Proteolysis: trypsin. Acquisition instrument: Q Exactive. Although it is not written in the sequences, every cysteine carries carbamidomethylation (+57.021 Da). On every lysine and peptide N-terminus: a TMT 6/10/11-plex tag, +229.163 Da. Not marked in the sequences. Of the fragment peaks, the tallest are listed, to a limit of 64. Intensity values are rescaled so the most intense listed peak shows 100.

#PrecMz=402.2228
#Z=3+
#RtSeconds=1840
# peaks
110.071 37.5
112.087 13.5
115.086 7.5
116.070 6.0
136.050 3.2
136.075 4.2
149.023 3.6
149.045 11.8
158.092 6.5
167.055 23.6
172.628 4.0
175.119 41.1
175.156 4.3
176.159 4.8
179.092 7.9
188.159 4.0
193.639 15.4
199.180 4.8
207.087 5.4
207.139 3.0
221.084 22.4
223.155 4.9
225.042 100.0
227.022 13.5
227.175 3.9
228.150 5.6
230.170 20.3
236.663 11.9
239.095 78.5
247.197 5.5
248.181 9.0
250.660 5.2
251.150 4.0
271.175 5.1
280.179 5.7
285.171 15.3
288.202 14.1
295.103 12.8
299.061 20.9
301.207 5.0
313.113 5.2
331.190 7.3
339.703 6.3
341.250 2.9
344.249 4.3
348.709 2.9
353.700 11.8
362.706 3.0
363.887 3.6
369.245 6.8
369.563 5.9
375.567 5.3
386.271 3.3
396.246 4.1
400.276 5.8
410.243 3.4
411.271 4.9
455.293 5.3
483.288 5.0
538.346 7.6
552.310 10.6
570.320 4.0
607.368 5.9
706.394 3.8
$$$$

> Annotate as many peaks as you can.
mz,ion
175.119,y(1) +R
288.202,y(2) +L
538.346,y(4) +HL
386.271,b(1) +R
193.639,b(1)(2+)
250.660,b(2)(2+) +N
158.092,y(1)-NH3
271.175,y(2)-NH3
607.368,y(5)-H3PO4
483.288,b(2)-NH3
285.171,b(3)-H3PO4(2+)
706.394,b(4)-H3PO4
353.700,b(4)-H3PO4(2+)
410.243,b(5)-H3PO4(2+)
369.563,parent-H3PO4(3+)
110.071,Imm-H
112.087,Imm-R-NH3
230.170,intact tag

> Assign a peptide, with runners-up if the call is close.
RNS[Phospho]HLLR
ID confidence: high

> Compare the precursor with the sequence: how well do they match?
With a calculated m/z of 402.2220, the error comes to +2.1 ppm.

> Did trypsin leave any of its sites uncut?
1 skipped, after R1.

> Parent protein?
Zinc finger and SCAN domain-containing protein 10 (ZSCAN10, Q96SZ4), residues 763 to 769 (not unique: other genes encoding it, 1).